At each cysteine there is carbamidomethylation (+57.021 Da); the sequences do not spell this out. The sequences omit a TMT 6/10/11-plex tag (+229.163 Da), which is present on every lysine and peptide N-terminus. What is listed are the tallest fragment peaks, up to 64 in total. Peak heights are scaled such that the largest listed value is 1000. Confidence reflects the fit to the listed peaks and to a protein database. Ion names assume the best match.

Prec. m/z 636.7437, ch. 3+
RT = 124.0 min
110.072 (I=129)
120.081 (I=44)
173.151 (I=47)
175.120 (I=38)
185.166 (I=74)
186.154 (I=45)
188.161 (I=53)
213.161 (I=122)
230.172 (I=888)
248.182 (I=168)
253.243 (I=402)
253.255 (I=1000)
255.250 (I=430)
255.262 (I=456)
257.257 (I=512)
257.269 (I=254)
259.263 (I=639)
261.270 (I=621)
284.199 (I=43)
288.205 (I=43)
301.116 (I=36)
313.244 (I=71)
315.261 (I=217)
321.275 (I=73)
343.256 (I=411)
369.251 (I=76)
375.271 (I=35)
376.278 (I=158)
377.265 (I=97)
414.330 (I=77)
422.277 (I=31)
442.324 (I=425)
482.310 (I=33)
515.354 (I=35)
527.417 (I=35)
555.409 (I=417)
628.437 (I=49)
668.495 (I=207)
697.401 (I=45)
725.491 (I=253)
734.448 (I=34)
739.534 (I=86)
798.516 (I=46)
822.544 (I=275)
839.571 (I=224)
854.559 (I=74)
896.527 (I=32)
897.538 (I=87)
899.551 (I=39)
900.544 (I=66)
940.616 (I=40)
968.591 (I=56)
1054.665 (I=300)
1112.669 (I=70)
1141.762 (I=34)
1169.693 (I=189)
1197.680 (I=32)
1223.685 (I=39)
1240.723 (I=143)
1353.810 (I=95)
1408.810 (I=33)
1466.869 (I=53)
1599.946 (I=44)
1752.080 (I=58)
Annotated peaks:
  376.278 y1 +K
  839.571 y5
  940.616 y6 +T
  1054.665 y7 +N
  1169.693 y8 +N(deam)
  1240.723 y9 +A
  1353.810 y10 +I
  343.256 b1 +L
  442.324 b2 +V
  555.409 b3 +I
  668.495 b4 +I
  739.534 b5 +A
  854.559 b6 +N(deam)
  515.354 y2-NH3
  628.437 y3-NH3
  725.491 y4-NH3
  822.544 y5-NH3
  315.261 a1
  414.330 a2
  527.417 a3
  301.116 int AN(deam)N
  230.172 cleaved tag
Matches: {"LVIIAN(deam)NTPPLRK": "99%"}
Mods: deamidation on N6
Error: +6.2 ppm
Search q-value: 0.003
Source protein: Large ribosomal subunit protein eL30 (MGAL_10B079550, A0A8B6BUM1)
Location: 45-57
Precursor neutral mass: 1907.209 Da
Order not shown by the fragments: P9-R12

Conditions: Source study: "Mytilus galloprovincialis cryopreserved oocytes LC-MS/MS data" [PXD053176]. The sample under study is from Mytilus galloprovincialis. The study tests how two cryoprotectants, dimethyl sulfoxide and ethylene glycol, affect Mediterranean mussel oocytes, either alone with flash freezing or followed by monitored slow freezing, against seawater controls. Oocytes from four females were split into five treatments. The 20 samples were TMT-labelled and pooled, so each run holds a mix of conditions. Experimental condition: material: oocytes; multiplexed conditions: seawater control, DMSO 1.5 M, ethylene glycol 1.5 M, each cryoprotectant with flash freezing or monitored slow freezing; fraction: 8. The protease here was trypsin. Acquisition instrument: LTQ Orbitrap Elite.